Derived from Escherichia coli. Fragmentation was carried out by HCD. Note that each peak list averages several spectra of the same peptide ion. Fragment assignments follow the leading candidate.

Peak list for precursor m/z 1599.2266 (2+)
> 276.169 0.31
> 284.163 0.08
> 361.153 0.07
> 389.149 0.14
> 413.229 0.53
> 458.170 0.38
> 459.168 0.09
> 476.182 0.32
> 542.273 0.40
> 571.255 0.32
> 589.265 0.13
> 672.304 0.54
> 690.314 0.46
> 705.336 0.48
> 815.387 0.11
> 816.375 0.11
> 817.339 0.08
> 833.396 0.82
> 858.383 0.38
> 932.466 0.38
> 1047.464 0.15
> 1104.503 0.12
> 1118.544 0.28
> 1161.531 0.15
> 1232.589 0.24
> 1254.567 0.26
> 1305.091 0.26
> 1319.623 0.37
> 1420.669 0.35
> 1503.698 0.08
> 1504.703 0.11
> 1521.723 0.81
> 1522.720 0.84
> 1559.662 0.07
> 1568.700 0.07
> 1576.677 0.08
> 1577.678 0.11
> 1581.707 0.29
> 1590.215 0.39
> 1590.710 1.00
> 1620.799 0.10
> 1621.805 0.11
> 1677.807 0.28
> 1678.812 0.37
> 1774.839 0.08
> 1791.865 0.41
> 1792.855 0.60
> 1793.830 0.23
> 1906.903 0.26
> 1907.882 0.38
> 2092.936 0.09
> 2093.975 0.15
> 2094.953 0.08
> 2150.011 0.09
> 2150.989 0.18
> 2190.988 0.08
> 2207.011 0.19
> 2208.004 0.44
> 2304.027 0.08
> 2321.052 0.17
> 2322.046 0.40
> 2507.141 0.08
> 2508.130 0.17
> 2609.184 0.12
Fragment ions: 276.169 is y2 | 413.229 is y3 | 542.273 is y4 | 705.336 is y5 | 833.396 is y6 | 932.466 is y7 | 1118.544 is y8 | 1232.589 is y9 | 1319.623 is y10 | 1420.669 is y11 | 1521.723 is y12 | 1620.799 is y13 | 1677.807 is y14 | 1791.865 is y15 | 1906.903 is y16 | 2207.011 is y19 | 2321.052 is y20 | 2507.141 is y21 | 1577.678 is b14 | 815.387 is y6-H2O | 816.375 is y6-NH3 | 1503.698 is y12-H2O | 1504.703 is y12-NH3 | 1774.839 is y15-NH3 | 2304.027 is y20-NH3 | 389.149 is b3-NH3 | 1559.662 is b14-H2O | 1590.710 is prec-NH3^2 | 1522.720 is y12 isotope | 1621.805 is y13 isotope | 1678.812 is y14 isotope | 1792.855 is y15 isotope | 1793.830 is y15 2nd isotope | 1907.882 is y16 isotope | 2208.004 is y19 isotope | 2322.046 is y20 isotope | 2508.130 is y21 isotope
Hits:
- QNYALTWNGGWDNGVTTSNWVQYEHTR, 99%
Modified residues: none
Chemical formula: C142H197N41O45
Calculated mass: 3196.4387 Da
Intensity explained: 69%
Source protein: Ferrienterobactin receptor (fepA, P05825)
Order taken from the database: Q1-T6, G9-W11, T26-R27